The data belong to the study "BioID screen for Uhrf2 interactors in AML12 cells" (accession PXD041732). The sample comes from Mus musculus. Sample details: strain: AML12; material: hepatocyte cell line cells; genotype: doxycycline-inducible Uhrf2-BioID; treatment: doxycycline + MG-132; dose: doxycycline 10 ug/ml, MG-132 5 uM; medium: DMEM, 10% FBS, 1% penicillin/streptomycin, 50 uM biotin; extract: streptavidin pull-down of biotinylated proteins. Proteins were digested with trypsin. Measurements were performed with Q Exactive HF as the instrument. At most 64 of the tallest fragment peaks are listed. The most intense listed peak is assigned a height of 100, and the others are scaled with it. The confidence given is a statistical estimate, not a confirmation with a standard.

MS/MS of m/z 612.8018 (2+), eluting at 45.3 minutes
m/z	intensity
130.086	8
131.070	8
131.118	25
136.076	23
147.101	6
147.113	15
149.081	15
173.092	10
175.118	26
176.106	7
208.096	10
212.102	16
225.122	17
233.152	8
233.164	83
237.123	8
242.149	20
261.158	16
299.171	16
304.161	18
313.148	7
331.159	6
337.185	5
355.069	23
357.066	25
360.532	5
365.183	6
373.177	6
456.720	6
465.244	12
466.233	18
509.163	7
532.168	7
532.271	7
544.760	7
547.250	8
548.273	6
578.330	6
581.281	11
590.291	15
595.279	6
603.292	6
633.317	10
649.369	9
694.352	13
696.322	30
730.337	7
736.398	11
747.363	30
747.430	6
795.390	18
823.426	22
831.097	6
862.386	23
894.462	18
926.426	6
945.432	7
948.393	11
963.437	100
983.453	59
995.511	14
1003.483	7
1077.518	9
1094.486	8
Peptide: LQGMVTETSMK
Conf.: 0.99
Mods: none
Chemical formula: C50H89N13O18S2
Monoisotopic mass: 1223.5890 Da
Precursor mass error: +0.0 ppm
Share of listed intensity explained: 24%
Bond coverage: 8 of 10
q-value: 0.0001
Source protein: Kinesin-like protein KIF23 (Kif23, E9Q5G3)
Protein's organism: Mus musculus
Neutral mass: 1223.589 Da
Ion assignments:
y1	147.113
y3	365.183
y4	466.233
y5	595.279
y6	696.322
y7	795.390
y8	926.426
y9	983.453
b2	242.149
b3	299.171
y1-17	130.086
y10-17	1094.486
y10-18^2+	547.250
b2-17	225.122
Another precursor seems to contribute: ASATASSALGFNK [z=2] - y2 261.158, b4 331.159, y4 465.244, y5 578.330, y6 649.369, y7 736.398, y8 823.426, y9 894.462, y10 995.511